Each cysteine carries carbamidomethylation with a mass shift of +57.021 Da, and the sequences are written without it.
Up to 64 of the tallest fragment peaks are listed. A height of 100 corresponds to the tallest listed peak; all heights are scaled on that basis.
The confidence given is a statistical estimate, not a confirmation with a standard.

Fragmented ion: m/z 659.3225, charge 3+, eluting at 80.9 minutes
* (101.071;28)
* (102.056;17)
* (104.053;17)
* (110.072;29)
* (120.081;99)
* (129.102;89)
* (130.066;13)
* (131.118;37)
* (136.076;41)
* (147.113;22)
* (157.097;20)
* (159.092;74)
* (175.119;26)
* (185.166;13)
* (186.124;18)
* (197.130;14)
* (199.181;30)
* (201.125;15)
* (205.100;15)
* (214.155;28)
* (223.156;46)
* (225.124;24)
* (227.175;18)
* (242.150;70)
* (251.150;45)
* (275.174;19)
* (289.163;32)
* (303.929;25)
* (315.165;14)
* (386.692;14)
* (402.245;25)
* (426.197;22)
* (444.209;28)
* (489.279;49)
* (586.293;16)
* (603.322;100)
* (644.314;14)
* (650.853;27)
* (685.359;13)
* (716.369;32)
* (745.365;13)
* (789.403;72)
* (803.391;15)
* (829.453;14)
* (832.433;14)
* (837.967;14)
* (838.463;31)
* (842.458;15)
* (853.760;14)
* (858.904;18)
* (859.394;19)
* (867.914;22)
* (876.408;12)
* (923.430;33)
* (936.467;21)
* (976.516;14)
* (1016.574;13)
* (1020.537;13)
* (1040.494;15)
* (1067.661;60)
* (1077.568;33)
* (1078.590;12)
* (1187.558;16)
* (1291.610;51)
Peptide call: IQEGKEPEEFWNSLGGR
Chance of being right: 0.99
PTMs: none
Formula: C87H130N24O29
Error: +1.1 ppm
Matched intensity: 53%
Bond coverage: 10 of 16
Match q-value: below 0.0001
Taxon: Mus musculus
Precursor neutral mass: 1974.946 Da
Order not shown by the fragments: I1-Q2, G4-E6, P7-E9
Identified fragments: 175.119 y1+ | 289.163 y3+ | 402.245 y4+ | 489.279 y5+ | 603.322 y6+ | 789.403 y7+ | 936.467 y8+ | 1291.610 y11+ | 803.391 y14++ | 867.914 y15++ | 242.150 b2+ | 685.359 b6+ | 1040.494 b9+ | 1187.558 b10+ | 586.293 y6-NH3+ | 386.692 y7-NH3++ | 858.904 y15-H2O++ | 859.394 y15-NH3++ | 923.430 y16-NH3++ | 225.124 b2-NH3+ | 214.155 a2+ | 186.124 internal GK | 201.125 internal SL | 315.165 internal EGK | 444.209 internal EGKE | 101.071 imm Q | 102.056 imm E | 120.081 imm F | 159.092 imm W

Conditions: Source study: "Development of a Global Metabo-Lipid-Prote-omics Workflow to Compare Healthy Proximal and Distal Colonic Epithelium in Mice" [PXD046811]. Sample source (organism): Mus musculus. Sample details: genotype: wild type; health: healthy. The protease here was trypsin. Instrument: Q Exactive HF-X (fragmentation by HCD).